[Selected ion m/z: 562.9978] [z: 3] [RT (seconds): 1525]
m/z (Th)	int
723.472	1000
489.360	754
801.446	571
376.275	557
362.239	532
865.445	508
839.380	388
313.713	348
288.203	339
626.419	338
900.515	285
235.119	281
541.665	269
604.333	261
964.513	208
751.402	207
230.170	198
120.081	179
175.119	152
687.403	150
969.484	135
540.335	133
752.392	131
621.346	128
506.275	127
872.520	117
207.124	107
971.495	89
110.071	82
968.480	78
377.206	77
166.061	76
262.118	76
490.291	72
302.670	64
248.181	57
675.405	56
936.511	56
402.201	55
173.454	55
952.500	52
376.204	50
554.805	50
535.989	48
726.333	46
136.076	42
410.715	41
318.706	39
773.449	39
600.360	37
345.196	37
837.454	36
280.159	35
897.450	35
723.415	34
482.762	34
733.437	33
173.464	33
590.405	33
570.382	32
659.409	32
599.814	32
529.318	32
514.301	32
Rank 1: [+229.1629]-M[+15.9949]LNFNVPHIK[+229.1629]
Certainty: 99%
Modified residues: a TMT 6/10/11-plex tag on the N-terminus, oxidation on M1 and a TMT 6/10/11-plex tag on K10
Elemental formula: C72[13C]8H129N17[15N]2O18S
Calculated mass: 1685.9693 Da
Mass error: +1.4 ppm
Matched intensity: 71%
Bond coverage: 9 of 9
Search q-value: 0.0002
Organism: Homo sapiens
Neutral mass: 1685.972 Da
Residues the ladder does not order: none
Peaks accounted for: 376.275: y1, 489.360: y2, 626.419: y3, 313.713: y3 2+, 723.472: y4, 362.239: y4 2+, 377.206: b1, 490.291: b2, 604.333: b3, 751.402: b4, 865.445: b5, 964.513: b6, 599.814: b8 2+, 540.335: b3-CH4SO, 687.403: b4-CH4SO, 801.446: b5-CH4SO, 900.515: b6-CH4SO, 837.454: a5, 541.665: precursor-CH4SO 3+, 207.124: int. PH-CO, 235.119: int. PH, 262.118: int. NF, 110.071: Imm-H, 120.081: Imm-F, 230.170: tag ion

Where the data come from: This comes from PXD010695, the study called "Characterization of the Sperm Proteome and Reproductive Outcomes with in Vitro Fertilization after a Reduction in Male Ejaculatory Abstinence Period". The origin of the sample is Homo sapiens. Recorded for this sample: material: sperm from semen; clinical group: normal. Proteins were digested with trypsin. Acquisition details: instrument Orbitrap Fusion, fragmentation HCD.